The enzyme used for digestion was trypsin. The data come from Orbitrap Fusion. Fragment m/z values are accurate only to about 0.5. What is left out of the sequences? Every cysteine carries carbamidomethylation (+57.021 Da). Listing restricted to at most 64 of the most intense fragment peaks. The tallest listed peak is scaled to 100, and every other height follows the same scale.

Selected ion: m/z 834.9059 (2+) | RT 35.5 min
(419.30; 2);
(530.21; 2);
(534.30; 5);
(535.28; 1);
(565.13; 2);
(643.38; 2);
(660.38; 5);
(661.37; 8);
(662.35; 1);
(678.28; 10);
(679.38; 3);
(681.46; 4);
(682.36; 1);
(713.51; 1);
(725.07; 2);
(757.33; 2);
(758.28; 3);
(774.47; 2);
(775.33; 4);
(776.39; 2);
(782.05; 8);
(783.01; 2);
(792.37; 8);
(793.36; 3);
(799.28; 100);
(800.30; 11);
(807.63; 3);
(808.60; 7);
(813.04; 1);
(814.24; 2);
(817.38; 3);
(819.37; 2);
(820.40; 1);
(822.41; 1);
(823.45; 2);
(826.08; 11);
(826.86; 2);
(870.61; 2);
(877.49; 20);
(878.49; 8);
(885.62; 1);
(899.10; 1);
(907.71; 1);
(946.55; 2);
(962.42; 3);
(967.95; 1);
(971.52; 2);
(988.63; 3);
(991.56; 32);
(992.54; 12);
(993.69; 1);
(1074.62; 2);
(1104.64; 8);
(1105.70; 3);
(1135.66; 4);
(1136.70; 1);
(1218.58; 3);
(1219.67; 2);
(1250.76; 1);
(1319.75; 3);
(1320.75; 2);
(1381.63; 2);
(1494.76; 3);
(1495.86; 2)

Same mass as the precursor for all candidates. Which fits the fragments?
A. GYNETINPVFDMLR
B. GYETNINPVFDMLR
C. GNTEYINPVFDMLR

It's B: GYETNINPVFDMLR.

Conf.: 99%
Fragment annotation: 991.56 (y8) | 877.49 (y7) | 992.54 (y8 isotope) | 826.08 (prec-H2O++) | 678.28 (b6) | 878.49 (y7 isotope) | 1104.64 (y9) | 661.37 (b6-NH3) | 792.37 (b7) | 660.38 (b6-H2O) | 534.30 (y4) | 775.33 (b7-NH3) | 1135.66 (b10) | 681.46 (y5) | 1494.76 (b13) | 793.36 (b7 isotope) | 1218.58 (y10) | 1105.70 (y9 isotope) | 1319.75 (y11) | 988.63 (b9) | 679.38 (b6 isotope) | 1219.67 (y10 isotope) | 1320.75 (y11 isotope) | 419.30 (y3) | 1495.86 (b13 isotope) | 776.39 (b7-NH3 isotope) | 682.36 (y5 isotope) | 662.35 (b6-NH3 isotope) | 535.28 (y4 isotope) | 1136.70 (b10 isotope)